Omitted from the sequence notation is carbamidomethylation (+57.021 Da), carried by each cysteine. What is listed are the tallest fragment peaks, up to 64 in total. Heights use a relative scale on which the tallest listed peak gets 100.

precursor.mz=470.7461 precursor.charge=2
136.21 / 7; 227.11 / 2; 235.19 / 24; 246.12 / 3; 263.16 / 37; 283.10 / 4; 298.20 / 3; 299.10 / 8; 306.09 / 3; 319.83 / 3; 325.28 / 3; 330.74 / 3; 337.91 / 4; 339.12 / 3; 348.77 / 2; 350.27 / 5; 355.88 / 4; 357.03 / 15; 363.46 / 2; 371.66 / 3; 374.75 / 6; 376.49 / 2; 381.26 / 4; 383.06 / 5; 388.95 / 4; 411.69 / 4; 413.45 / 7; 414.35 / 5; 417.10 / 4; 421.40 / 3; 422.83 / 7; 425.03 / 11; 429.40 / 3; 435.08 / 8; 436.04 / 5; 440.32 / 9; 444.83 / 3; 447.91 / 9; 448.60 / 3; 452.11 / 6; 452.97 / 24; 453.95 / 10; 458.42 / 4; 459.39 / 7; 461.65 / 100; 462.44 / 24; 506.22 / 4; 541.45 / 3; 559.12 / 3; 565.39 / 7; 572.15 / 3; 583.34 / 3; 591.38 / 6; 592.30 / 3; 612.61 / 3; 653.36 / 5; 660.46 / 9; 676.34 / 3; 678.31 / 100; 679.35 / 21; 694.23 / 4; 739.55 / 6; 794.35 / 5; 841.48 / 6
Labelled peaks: {"136.21": "imm(Y)", "235.19": "a2", "263.16": "b2", "350.27": "b3", "461.65": "precursor-18^2+", "591.38": "y5", "660.46": "y6-18", "678.31": "y6", "679.35": "y6 iso1", "794.35": "b7", "841.48": "y7"}
Assignment: VYSLMAEK, probability 85%
Modifications: none; Error: +4.3 ppm; Explained intensity: 52%; Cleavages seen: 4 of 7; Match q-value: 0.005; Protein's organism: Trypanosoma brucei; Residues whose order the peaks leave open: L4-E7

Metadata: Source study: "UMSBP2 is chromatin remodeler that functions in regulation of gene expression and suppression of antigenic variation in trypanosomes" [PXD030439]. The sample comes from Trypanosoma brucei. The sample: material: cell lysate; treatment: affinity pull-down with TbUMSBP2 bait; extract: high-salt eluate, SDS-PAGE gel band, tryptic digest. For digestion, trypsin was used. Fragment spectra were generated by CID and measured on LTQ Orbitrap. Fragments were measured at unit resolution, so match them within 0.5 m/z.